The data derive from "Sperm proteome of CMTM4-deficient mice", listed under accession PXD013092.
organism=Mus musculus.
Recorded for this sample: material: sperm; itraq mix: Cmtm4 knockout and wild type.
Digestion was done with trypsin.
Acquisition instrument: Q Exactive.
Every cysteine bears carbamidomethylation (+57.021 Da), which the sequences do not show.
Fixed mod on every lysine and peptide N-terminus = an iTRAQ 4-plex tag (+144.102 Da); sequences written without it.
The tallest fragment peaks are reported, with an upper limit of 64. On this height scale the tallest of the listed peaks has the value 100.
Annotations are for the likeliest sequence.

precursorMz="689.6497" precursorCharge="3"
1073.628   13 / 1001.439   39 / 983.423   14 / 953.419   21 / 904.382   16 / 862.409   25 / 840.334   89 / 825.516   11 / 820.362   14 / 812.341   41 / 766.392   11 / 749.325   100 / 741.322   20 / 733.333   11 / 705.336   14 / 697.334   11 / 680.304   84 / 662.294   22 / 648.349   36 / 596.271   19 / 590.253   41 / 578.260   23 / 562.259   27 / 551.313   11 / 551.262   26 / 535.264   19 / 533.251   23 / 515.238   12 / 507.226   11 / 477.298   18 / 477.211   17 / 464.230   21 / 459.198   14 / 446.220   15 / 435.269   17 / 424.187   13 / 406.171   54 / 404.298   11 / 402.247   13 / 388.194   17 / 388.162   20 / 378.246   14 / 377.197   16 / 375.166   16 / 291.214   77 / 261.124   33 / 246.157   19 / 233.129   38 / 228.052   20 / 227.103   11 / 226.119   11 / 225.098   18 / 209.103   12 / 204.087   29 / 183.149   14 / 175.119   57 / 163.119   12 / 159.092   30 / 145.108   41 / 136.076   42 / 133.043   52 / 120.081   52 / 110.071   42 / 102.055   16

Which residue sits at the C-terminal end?
That is tyrosine (Y).

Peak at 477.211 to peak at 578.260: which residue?
The match is threonine (T): gap 101.049, residue mass 101.048.

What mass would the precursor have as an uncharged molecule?
Result 2065.927 Da; calc: (m/z − 1.00728) × 3.

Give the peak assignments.
406.171 y3, 477.211 y4, 578.260 y5, 741.322 y6, 904.382 y7, 1001.439 y8, 246.157 b1, 377.197 b2, 464.230 b3, 551.262 b4, 680.304 b5, 840.334 b6, 953.419 b7, 388.162 y3-H2O, 459.198 y4-H2O, 983.423 y8-H2O, 446.220 b3-H2O, 533.251 b4-H2O, 662.294 b5-H2O, 812.341 a6, 424.187 internal PYY, 596.271 internal PYYTA, 733.333 internal PYYTAH, 102.055 Imm-E, 110.071 Imm-H, 133.043 Imm-C(cam), 136.076 Imm-Y, 145.108 intact tag

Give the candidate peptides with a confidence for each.
TMSSECLLPYYTAHSY
Assignment confidence: secure, 99%
Alternatives: none close

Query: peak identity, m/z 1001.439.
The signal at m/z 1001.439 is annotated y8: the last 8 residues (PYYTAHSY), charge 1+.